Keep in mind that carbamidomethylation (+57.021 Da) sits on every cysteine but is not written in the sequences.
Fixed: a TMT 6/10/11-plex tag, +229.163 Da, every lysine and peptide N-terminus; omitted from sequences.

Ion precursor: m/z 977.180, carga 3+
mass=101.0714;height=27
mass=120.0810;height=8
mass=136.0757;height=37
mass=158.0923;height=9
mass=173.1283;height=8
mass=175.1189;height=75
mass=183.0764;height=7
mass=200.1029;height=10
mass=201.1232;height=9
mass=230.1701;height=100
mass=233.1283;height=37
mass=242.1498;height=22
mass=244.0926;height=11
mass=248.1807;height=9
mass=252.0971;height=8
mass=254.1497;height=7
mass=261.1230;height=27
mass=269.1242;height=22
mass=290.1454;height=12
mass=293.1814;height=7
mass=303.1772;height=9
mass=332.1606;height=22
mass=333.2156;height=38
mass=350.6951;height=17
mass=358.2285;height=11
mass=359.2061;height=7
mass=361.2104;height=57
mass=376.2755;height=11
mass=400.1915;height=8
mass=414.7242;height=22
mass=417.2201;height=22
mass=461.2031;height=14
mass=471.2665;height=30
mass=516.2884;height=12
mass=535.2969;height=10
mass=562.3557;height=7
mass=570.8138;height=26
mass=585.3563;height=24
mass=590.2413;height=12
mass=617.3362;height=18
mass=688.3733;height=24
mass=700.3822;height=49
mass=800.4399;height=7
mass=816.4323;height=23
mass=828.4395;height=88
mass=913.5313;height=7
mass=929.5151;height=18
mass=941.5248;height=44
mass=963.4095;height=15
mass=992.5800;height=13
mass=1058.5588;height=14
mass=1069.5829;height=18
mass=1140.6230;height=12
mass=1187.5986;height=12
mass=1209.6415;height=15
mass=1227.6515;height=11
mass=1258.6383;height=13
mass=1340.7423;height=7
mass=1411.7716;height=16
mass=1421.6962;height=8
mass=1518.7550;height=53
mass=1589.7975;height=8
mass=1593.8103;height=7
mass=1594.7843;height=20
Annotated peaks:
y1 175.1189
y2 303.1772
y3 417.2201
y4 516.2884
y5 617.3362
y6 688.3733
y7 816.4323
y8 929.5151
y9 1058.5588
y10 1187.5986
y11 1258.6383
y12 1421.6962
y13 1518.7550
y14 1589.7975
b1 358.2285
b3 585.3563
b4 700.3822
b5 828.4395
b6 941.5248
b7 1069.5829
b8 1140.6230
b9 1227.6515
b10 1340.7423
b11 1411.7716
y1-NH3 158.0923
y3-NH3 400.1915
b9-H2O 1209.6415
a6 913.5313
int(SL-CO) 173.1283
int(QA) 200.1029
int(SL) 201.1232
int(PY-CO) 233.1283
int(QL) 242.1498
int(DQ) 244.0926
int(PY) 261.1230
int(APY) 332.1606
int(PYAE) 461.2031
int(PYAEE) 590.2413
imm Q 101.0714
imm Y 136.0757
tag ion 230.1701
Sequence: QNLDQLQASLAPYAEELQATVNQR [0.99]
Calculated monoisotopic mass: 2928.5144 Da; Source protein: Apolipoprotein A-IV (APOA4, Q32PJ2); Location: 170-193; Neutral mass: 2928.518 Da; Stretches of unproven order: N2-L3

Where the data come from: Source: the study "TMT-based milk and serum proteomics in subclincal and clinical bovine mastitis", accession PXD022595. Organism: Bos taurus. Sample conditions: material: serum. The peptides result from digestion with trypsin. For these measurements the instrument was Q Exactive.